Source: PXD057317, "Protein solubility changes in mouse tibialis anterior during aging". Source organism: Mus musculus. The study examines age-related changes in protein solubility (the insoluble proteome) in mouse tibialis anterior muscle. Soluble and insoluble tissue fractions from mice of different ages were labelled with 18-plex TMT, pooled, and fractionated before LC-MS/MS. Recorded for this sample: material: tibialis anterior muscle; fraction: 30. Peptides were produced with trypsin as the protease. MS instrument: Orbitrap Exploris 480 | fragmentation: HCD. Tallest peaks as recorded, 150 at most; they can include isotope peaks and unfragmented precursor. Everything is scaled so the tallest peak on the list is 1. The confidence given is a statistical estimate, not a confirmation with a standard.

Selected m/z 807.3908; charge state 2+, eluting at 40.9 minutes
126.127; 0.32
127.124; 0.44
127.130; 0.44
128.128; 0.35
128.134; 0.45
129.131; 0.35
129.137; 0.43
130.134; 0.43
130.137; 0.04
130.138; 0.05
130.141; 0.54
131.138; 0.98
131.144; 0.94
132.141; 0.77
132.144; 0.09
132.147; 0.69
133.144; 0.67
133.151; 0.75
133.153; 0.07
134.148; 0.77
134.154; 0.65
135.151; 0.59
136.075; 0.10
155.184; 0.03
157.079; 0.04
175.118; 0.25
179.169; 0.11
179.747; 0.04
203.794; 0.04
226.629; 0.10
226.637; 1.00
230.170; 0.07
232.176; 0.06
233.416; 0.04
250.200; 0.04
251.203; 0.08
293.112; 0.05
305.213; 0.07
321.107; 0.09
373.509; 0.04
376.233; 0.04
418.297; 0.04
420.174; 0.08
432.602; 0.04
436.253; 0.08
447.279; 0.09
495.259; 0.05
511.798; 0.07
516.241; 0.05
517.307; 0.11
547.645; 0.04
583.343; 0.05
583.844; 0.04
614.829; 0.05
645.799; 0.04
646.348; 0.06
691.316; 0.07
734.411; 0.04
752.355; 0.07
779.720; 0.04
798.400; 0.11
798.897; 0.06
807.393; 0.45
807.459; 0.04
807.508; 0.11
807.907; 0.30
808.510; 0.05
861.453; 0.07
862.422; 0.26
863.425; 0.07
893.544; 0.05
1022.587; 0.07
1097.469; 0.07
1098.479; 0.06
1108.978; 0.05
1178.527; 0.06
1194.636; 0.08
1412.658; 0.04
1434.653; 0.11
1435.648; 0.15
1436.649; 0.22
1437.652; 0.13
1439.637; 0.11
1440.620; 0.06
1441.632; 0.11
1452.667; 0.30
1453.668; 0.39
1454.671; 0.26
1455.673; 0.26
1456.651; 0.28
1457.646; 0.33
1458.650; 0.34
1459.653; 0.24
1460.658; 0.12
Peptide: [+304.2071]-MNSDSEELTQR
Probability correct: 0.70
Explained peaks: 126.127 is reporter, 127.124 is reporter, 127.130 is reporter, 128.128 is reporter, 128.134 is reporter, 129.131 is reporter, 129.137 is reporter, 130.134 is reporter, 130.137 is reporter, 130.138 is reporter, 130.141 is reporter, 131.138 is reporter, 131.144 is reporter, 132.141 is reporter, 132.144 is reporter, 132.147 is reporter, 133.144 is reporter, 133.151 is reporter, 133.153 is reporter, 134.148 is reporter, 134.154 is reporter, 135.151 is reporter, 175.118 is y1, 305.213 is cleaved tag, 436.253 is b1, 517.307 is y4, 646.348 is y5, 752.355 is b4, 807.393 is parent^2, 862.422 is y7, 863.425 is y7 M+1, 1097.469 is b7, 1098.479 is b7 M+1, 1178.527 is y10